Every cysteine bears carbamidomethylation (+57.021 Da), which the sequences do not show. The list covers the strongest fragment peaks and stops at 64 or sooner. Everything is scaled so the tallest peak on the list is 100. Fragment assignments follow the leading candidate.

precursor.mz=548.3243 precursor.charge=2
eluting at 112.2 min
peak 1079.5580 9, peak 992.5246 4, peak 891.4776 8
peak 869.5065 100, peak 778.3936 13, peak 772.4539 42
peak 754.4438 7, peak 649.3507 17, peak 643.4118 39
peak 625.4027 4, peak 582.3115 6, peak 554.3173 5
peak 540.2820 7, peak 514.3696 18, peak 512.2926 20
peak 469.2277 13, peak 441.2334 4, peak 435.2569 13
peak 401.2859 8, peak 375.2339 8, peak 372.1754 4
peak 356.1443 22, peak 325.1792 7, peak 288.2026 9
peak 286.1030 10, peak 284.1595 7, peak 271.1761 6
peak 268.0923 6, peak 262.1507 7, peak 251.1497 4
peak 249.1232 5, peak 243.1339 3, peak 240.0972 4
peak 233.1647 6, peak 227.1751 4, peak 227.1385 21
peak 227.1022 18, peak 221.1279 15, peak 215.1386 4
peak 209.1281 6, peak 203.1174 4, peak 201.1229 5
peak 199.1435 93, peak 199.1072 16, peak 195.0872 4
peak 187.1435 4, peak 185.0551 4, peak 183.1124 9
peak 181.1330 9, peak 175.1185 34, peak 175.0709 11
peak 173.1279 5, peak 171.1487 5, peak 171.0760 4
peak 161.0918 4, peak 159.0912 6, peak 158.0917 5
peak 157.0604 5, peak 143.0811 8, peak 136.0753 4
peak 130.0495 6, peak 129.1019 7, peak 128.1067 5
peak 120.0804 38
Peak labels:
175.1185	y1
288.2026	y2
401.2859	y3
514.3696	y4
643.4118	y5
772.4539	y6
869.5065	y7
435.2569	y7++
227.1385	b2
158.0917	y1-NH3
271.1761	y2-NH3
625.4027	y5-H2O
754.4438	y6-H2O
209.1281	b2-H2O
199.1435	a2
199.1072	int PE-CO
215.1386	int EL-CO
227.1022	int PE
227.1751	int LL
243.1339	int EL
356.1443	int PEE
372.1754	int EEL
469.2277	int PEEL
582.3115	int PEELL
Rank 1: (+26.02)-LSPEELLLR [0.80]

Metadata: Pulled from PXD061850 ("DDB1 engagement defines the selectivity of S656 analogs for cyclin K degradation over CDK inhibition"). Sample organism: Homo sapiens. Experimental condition: strain: OCI-AML5; material: cells. Protease used: trypsin. Acquisition details: instrument Q Exactive HF, fragmentation HCD.